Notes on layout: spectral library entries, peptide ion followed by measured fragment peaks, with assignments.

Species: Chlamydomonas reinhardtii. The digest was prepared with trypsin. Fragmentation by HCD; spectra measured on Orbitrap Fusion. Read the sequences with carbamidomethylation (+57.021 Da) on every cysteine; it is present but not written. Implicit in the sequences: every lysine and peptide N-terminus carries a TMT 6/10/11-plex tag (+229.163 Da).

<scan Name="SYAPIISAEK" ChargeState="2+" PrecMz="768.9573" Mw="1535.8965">
<mzs>120.08 136.08 173.15 173.48 175.12 176.16 226.12 230.17 248.18 272.17 273.21 289.21 301.21 317.20 376.28 447.31 452.27 462.25 473.33 480.27 499.35 505.32 523.31 530.25 551.30 570.38 576.36 648.36 663.39 711.40 711.90 712.43 715.41 724.37 733.44 737.43 737.94 751.41 759.94 760.45 761.44 776.47 777.46 831.46 832.48 874.53 895.46 961.56 986.61 1008.55 1032.59 1057.65 1075.56 1161.64 1162.62 1195.69 1220.71 1221.71 1307.74 1364.72 1379.78 1381.79 1382.79 1384.77</mzs>
<intensities>9 12 6 21 12 9 6 86 9 7 6 8 7 27 54 8 11 7 8 42 6 15 14 10 90 6 23 10 46 8 8 7 11 8 6 9 20 15 17 22 27 30 11 10 10 23 10 14 100 8 8 31 6 12 9 6 10 10 14 6 48 47 60 7</intensities>
<assignment>"" "imm Y" "" "" "" "" "" "tag ion" "" "" "" "a1" "" "b1" "y1" "" "a2" "b2-H2O" "" "b2" "" "y2" "a3" "" "b3" "" "y3" "b4" "y4" "" "" "" "" "" "a5" "" "" "" "" "parent-NH3(2+)" "b5" "y5" "" "" "" "b6" "" "b7" "y7" "" "b8" "y8" "" "b9" "" "" "y9" "y9 M+1" "" "" "" "" "" ""</assignment>
</scan>
Estimated probability: 0.99

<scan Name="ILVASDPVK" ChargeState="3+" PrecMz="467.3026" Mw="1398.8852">
<mzs>120.08 141.07 157.06 169.13 173.47 185.09 196.06 197.13 203.07 213.09 230.17 245.18 248.18 256.09 286.70 315.26 326.70 343.25 344.22 359.25 360.12 375.27 376.23 376.28 418.28 428.34 432.27 433.30 455.34 456.34 473.33 474.34 475.34 485.33 487.31 527.42 545.35 554.40 555.41 571.39 572.40 592.37 593.84 598.45 600.39 621.36 626.45 629.38 650.35 651.35 669.38 670.39 685.48 687.42 689.39 695.47 713.48 730.51 756.52 774.45 777.46 810.49 827.50 828.51</mzs>
<intensities>5 3 2 19 3 4 2 6 3 2 22 4 2 4 43 7 5 25 3 2 1 3 2 100 2 3 1 2 2 59 2 3 62 2 2 5 2 4 73 2 77 3 4 2 1 2 34 3 1 2 4 2 2 5 2 11 10 1 2 2 2 6 2 54</intensities>
<assignment>"" "" "" "int(PV-CO)" "" "int(DP-CO)" "" "int(PV)" "int(SD)" "int(DP)" "tag ion" "" "" "" "y3(2+)" "a1" "" "b1" "y4(2+)" "y1-NH3" "" "" "" "y1" "" "a2" "" "" "" "b2" "" "" "y2" "" "" "a3" "" "" "b3" "" "y3" "" "" "a4" "" "" "b4" "" "" "" "" "" "" "y4" "" "b5-H2O" "b5" "" "" "y5" "" "b6-H2O" "" "b6"</assignment>
</scan>
Estimated probability: 0.99

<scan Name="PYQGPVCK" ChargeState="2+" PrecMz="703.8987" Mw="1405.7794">
<mzs>107.97 173.46 173.48 175.12 212.10 230.17 376.28 377.29 463.30 473.33 487.31 490.29 491.30 500.30 532.29 536.30 542.77 553.31 584.40 585.31 589.32 590.36 591.29 599.81 615.34 618.35 627.83 633.34 660.37 668.40 671.39 675.37 676.38 677.40 682.92 683.04 684.86 685.42 686.36 694.40 694.89 695.40 698.36 698.70 764.43 789.45 800.44 815.40 842.91 912.48 913.52 917.50 1031.51 1049.54 1080.58 1084.52 1177.63 1231.64 1232.67 1233.67 1247.75 1248.67 1249.65 1252.68</mzs>
<intensities>10 20 22 15 14 91 56 9 9 9 9 15 45 19 13 17 16 16 13 32 11 16 13 13 9 22 19 53 12 9 10 16 30 17 40 11 9 25 11 16 19 23 15 10 9 34 15 11 11 9 9 11 12 19 8 14 24 10 8 9 10 11 77 100</intensities>
<assignment>"" "" "" "" "" "tag ion" "y1" "" "" "" "" "b2" "" "" "" "y2" "" "" "" "" "" "a3" "" "" "" "b3" "" "" "" "" "" "b4" "" "" "" "" "" "" "" "" "parent-H2O(2+)" "parent-H2O(2+) M+1" "" "" "" "y5" "" "" "" "" "" "y6" "b7" "" "y7" "" "" "" "" "" "" "" "" ""</assignment>
</scan>
Estimated probability: 0.99

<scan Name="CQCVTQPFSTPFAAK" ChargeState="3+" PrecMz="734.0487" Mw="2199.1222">
<mzs>101.07 111.83 120.08 173.48 212.10 217.13 230.11 230.17 245.13 268.15 294.15 314.15 316.17 332.16 339.65 343.68 375.19 376.28 381.74 389.18 397.19 415.20 430.70 439.21 439.71 447.31 457.77 494.73 518.26 518.35 552.26 587.28 597.84 650.30 665.42 678.29 749.37 761.47 762.47 777.36 819.44 834.39 850.41 860.40 863.52 877.42 878.41 895.43 914.53 950.55 962.45 978.47 979.48 988.46 1005.48 1006.47 1097.63 1098.61 1143.61 1194.68 1250.59 1337.61 1420.66 1438.65</mzs>
<intensities>2 2 3 5 3 26 5 7 16 5 4 10 4 4 7 5 3 19 15 4 5 7 12 2 9 23 2 3 10 31 3 5 2 3 19 24 6 5 100 31 5 4 2 10 10 3 21 6 10 16 4 11 4 15 4 78 4 3 5 13 6 3 3 3</intensities>
<assignment>"imm Q" "" "imm F" "" "int(TQ-H2O)" "int(PF-CO)" "int(TQ)" "tag ion" "int(PF)" "" "" "int(PFS-H2O)" "int(PFA)" "int(PFS)" "" "" "" "y1" "y5(2+)" "" "" "" "" "" "" "y2" "" "" "b2" "y3" "" "" "y9(2+)" "a3" "y4" "b3" "a4" "" "y5" "b4" "" "" "a5" "b5-H2O" "y6" "" "b5" "" "" "y7" "" "a6" "" "b6-H2O" "" "b6" "y8" "" "" "y9" "b8" "" "b10-H2O" ""</assignment>
</scan>
Estimated probability: 0.99

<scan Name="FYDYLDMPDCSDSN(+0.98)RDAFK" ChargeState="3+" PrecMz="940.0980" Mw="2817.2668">
<mzs>104.38 104.39 104.44 104.45 104.45 136.08 173.48 230.17 297.14 315.16 349.24 376.28 377.24 433.26 462.23 534.29 534.79 564.36 594.38 655.33 709.41 715.34 782.40 818.40 821.37 838.93 865.51 886.89 889.46 893.96 894.46 908.48 910.45 917.46 920.47 930.46 930.96 934.43 985.51 1035.48 1036.50 1046.51 1082.49 1092.52 1112.95 1121.59 1125.59 1142.57 1143.58 1148.56 1177.54 1219.60 1243.62 1313.57 1314.58 1331.08 1334.64 1345.67 1389.63 1415.69 1416.69 1417.71 1720.79 1934.39</mzs>
<intensities>34 20 47 27 17 21 64 75 23 31 17 50 13 32 18 55 17 77 22 64 18 66 19 26 36 16 22 100 72 19 24 13 14 94 20 44 68 21 16 46 14 100 49 19 17 17 15 24 37 34 33 19 14 38 76 36 16 22 17 14 18 14 17 24</intensities>
<assignment>"" "" "" "" "" "imm Y" "" "tag ion" "" "" "a1" "y1" "b1" "y5(2+)" "" "y7(2+)" "" "" "y3" "b3" "y4" "y10(2+)" "" "b4" "y12(2+)" "" "y5" "y13(2+)" "" "" "" "" "" "" "" "" "" "parent-NH3(3+)" "" "" "" "b6" "y16(2+)" "" "b16(2+)" "" "" "" "" "" "b7" "" "" "" "" "" "" "" "b9" "" "" "" "" ""</assignment>
</scan>
Estimated probability: 0.98